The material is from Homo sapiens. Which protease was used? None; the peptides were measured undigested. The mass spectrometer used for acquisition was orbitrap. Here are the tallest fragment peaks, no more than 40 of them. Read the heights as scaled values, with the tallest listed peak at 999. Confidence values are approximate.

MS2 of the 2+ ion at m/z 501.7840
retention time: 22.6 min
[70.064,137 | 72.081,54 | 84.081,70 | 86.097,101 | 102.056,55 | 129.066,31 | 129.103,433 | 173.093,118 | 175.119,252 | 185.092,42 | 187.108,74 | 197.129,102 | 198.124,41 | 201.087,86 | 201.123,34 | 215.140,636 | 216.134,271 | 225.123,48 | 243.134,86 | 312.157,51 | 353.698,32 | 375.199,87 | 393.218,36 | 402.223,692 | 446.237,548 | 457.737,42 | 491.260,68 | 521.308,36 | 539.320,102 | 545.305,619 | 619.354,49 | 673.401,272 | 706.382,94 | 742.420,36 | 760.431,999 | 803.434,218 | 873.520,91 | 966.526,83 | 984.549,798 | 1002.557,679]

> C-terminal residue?
Arginine (R)

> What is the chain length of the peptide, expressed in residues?
The peptide has 9 residues.

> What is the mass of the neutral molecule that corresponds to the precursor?
(m/z − 1.00728) × 2 = 1001.553 Da.

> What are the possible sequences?
1) EISKVAAER (very high, 99%)

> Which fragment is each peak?
- V immonium, 72.081
- K-NH3 immonium, 84.081
- L/I immonium, 86.097
- a_1, 102.056
- internal AE-CO, 173.093
- y_1, 175.119
- internal SK-H2O, 198.124
- internal AE, 201.087
- internal IS, 201.123
- a_2, 215.140
- internal SK, 216.134
- b_2-H2O, 225.123
- b_2, 243.134
- b_3-H2O, 312.157
- y_3, 375.199
- y_4, 446.237
- b_5-H2O, 539.320
- y_5, 545.305
- y_6, 673.401
- y_7-H2O, 742.420
- y_7, 760.431
- y_8, 873.520
- precursor, 1002.557

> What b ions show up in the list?
b2.